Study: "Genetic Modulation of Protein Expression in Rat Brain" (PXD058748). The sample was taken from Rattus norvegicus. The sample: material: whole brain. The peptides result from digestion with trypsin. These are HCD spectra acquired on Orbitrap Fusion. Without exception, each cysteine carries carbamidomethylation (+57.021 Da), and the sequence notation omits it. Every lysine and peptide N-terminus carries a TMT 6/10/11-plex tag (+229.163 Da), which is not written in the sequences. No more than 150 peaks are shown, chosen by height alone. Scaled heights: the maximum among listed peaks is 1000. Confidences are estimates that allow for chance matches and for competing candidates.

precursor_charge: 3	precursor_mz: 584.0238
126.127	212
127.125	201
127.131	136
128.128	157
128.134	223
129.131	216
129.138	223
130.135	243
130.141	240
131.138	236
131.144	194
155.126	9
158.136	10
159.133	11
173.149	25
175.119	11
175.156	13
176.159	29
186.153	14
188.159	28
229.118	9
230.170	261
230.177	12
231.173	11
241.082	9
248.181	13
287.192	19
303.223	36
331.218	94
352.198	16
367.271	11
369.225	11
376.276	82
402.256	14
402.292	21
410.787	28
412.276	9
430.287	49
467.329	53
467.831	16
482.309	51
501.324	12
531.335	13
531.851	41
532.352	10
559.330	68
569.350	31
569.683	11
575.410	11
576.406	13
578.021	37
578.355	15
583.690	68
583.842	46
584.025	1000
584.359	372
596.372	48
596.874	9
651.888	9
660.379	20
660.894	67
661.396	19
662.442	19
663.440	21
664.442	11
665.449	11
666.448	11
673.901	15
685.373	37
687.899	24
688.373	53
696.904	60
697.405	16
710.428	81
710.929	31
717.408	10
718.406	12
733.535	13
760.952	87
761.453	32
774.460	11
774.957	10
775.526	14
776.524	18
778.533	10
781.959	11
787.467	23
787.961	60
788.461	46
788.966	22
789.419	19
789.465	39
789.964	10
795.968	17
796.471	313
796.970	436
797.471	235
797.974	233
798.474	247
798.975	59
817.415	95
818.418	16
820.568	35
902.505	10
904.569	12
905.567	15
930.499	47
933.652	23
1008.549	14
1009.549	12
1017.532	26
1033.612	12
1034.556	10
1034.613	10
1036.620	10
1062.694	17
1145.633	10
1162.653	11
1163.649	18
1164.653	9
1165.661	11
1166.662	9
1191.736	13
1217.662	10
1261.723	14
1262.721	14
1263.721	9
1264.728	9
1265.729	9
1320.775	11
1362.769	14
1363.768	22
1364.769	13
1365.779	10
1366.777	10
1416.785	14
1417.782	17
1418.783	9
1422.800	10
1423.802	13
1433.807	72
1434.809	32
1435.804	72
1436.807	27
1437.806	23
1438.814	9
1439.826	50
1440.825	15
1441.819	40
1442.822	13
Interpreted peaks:
ion	m/z
reporter ion	126.13
reporter ion	127.13
reporter ion	127.13
reporter ion	128.13
reporter ion	128.13
reporter ion	129.13
reporter ion	129.14
reporter ion	130.14
reporter ion	130.14
reporter ion	131.14
reporter ion	131.14
cleaved tag	230.17
cleaved tag isotope	231.17
a1	303.22
b1	331.22
y2++	367.27
y1	376.28
a2	402.29
y3++	410.79
b2-H2O	412.28
b2	430.29
y4++	467.33
y4++ isotope	467.83
a3	531.34
y5++	531.85
y5++ isotope	532.35
b3	559.33
parent-H2O+++	578.02
parent-H2O+++ isotope	578.36
parent+++	584.03
parent+++ isotope	584.36
y6++	596.37
y6++ isotope	596.87
y7-H2O++	651.89
a4	660.38
y7++	660.89
y7++ isotope	661.40
b8++	687.90
b4	688.37
y8++	710.43
y8++ isotope	710.93
y2	733.54
a5	789.42
b5	817.42
b5 isotope	818.42
y3	820.57
a6	902.51
b6	930.50
y4	933.65
b7	1017.53
y5	1062.69
y6	1191.74
y7	1320.78
Potential peptides: {"TVEEELSKK": "near certain, 99%"}
Modifications: only the fixed ones | Mass error: +0.2 ppm | Intensity explained: 61% | Bond coverage: 8 of 8 | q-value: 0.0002 | Organism: Rattus norvegicus | Neutral mass: 1749.050 Da | Stretches of unproven order: none